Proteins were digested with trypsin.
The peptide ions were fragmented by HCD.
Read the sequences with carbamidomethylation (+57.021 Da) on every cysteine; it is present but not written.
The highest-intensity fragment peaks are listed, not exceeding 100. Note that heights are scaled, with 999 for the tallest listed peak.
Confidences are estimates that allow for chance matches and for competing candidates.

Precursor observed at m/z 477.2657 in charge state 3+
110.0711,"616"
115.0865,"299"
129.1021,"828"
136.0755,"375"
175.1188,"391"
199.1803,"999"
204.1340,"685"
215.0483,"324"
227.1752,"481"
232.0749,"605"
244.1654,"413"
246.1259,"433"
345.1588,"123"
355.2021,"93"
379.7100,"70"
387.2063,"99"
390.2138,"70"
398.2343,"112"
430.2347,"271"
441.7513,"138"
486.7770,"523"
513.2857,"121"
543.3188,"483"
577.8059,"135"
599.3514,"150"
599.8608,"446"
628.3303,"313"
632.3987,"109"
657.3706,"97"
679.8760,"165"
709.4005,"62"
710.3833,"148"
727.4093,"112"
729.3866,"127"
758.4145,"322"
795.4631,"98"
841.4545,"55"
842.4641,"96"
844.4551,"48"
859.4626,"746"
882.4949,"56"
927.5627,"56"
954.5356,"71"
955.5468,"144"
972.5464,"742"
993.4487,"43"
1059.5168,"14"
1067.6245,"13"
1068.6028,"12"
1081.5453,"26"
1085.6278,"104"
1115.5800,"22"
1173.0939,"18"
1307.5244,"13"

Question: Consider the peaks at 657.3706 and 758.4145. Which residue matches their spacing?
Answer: A gap of 101.0439 fits threonine (T), residue mass 101.0477.

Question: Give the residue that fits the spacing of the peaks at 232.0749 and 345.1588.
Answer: A gap of 113.0839 fits leucine or isoleucine (L/I), residue mass 113.0841.

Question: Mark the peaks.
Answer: {"internal LI-CO": 199.18, "y1-H2O": 129.10, "y7": 859.46, "y8": 972.55, "b2": 232.07, "y8²⁺": 486.78, "y9²⁺": 543.32, "internal LI": 227.18, "y10²⁺": 599.86, "y2": 244.17, "y6": 758.41, "y7²⁺": 430.23, "y11²⁺": 679.88, "b3": 345.16, "y9": 1085.63, "internal CLI": 387.21, "y5": 657.37, "y8-H2O": 954.54, "y6²⁺": 379.71, "y7-H2O": 841.45, "y9-H2O": 1067.62, "y9-NH3": 1068.60}

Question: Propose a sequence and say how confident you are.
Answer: ACLILTTQREPK
Estimated confidence: near certain